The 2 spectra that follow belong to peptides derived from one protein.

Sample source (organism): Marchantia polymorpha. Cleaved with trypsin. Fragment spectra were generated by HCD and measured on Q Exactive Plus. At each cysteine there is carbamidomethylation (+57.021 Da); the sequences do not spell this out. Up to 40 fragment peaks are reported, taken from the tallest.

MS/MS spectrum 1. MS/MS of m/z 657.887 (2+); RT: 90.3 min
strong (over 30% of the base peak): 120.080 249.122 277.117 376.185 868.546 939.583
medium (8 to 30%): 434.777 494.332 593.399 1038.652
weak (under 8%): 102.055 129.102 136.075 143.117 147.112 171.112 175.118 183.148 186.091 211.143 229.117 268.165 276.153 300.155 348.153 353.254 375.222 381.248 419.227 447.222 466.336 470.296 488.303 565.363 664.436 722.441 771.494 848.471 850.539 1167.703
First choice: FEVAPLGLLVEK
How sure: near certain, 99%
What each peak is: 102.055 [immonium E], 120.080 [immonium F], 129.102 [y1-H2O], 143.117 [VA-CO internal], 147.112 [y1], 171.112 [VA internal], 183.148 [PL-CO internal], 211.143 [PL internal], 229.117 [EV internal], 249.122 [a2], 268.165 [VAP internal], 276.153 [y2], 277.117 [b2], 300.155 [EVA internal], 375.222 [y3], 376.185 [b3], 381.248 [VAPL internal], 419.227 [a4], 434.777 [y8 2+], 447.222 [b4], 470.296 [y9 2+], 488.303 [y4], 494.332 [PLGLL internal], 593.399 [PLGLLV internal], 771.494 [y7], 850.539 [y8-H2O], 868.546 [y8], 939.583 [y9], 1038.652 [y10], 1167.703 [y11]

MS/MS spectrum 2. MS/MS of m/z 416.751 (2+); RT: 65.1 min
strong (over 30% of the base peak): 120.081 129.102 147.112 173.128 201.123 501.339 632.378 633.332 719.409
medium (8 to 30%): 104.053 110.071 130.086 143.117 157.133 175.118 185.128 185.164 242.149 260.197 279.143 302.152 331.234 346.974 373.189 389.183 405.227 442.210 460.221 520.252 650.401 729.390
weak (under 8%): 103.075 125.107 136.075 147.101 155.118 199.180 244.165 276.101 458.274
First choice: LSMGLAIK
How sure: near certain, 99%
What each peak is: 104.053 [immonium M], 129.102 [y1-H2O], 130.086 [y1-NH3], 147.112 [y1], 157.133 [LA-CO internal], 173.128 [a2], 185.128 [LA internal], 201.123 [b2], 242.149 [GLA internal], 260.197 [y2], 276.101 [SMG internal], 302.152 [MGL internal], 331.234 [y3], 373.189 [MGLA internal], 389.183 [b4], 501.339 [y5], 632.378 [y6], 719.409 [y7]

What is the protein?
Sedoheptulose-1,7-bisphosphatase, chloroplastic (AXG93_868s1570, A0A176VK27).

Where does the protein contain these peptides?
LSMGLAIK (102-109), FEVAPLGLLVEK (330-341).

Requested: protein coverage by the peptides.
20 of the 396 residues, or 5%.